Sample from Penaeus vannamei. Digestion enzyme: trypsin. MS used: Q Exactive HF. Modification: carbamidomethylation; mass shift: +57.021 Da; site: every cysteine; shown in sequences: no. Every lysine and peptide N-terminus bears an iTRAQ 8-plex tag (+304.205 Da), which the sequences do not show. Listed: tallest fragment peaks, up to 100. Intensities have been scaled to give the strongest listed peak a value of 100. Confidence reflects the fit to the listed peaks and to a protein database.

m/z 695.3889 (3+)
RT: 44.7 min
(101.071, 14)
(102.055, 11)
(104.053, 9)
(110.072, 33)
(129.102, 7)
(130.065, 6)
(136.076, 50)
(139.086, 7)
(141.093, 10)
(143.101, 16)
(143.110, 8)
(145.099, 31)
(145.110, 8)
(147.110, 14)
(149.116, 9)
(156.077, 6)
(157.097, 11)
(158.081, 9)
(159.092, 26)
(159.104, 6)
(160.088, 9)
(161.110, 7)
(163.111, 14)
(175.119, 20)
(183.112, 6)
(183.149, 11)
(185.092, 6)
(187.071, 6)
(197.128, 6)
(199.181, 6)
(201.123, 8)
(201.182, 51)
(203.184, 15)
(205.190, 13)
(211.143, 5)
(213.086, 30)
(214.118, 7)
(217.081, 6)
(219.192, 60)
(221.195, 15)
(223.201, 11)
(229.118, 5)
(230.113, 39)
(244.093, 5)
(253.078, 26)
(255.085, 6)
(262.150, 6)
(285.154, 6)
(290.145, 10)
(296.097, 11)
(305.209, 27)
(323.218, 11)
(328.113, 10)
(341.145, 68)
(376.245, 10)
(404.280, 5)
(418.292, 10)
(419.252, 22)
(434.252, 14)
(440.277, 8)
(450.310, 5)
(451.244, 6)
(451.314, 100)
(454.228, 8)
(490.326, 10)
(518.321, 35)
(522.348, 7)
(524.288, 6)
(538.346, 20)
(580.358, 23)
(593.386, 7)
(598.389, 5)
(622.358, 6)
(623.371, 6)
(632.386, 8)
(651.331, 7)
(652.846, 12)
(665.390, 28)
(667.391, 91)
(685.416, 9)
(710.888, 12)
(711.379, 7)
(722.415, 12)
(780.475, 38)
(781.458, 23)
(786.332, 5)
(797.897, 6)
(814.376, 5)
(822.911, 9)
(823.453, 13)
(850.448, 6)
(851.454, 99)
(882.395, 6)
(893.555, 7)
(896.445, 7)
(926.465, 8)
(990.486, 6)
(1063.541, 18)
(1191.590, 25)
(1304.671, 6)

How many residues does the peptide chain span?
Residues: 13.

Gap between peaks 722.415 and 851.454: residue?
With a residue mass of 129.043, glutamate (E) matches the gap of 129.039.

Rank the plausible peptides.
NVFGEPDQLISEK
Conf.: firm
Competing matches: none found

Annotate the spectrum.
y1 (451.314), y2 (580.358), y3 (667.391), y4 (780.475), y5 (893.555), b1 (419.252), b2 (518.321), b3 (665.390), b4 (722.415), b5 (851.454), b7 (1063.541), b8 (1191.590), b9 (1304.671), a2 (490.326), a5 (823.453), internal-PDQ (341.145), internal-PDQL (454.228), imm. Q (101.071), imm. E (102.055), cleaved tag (305.209)

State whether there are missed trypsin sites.
No missed cleavages.

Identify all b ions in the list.
b1, b2, b3, b4, b5, b7, b8 and b9.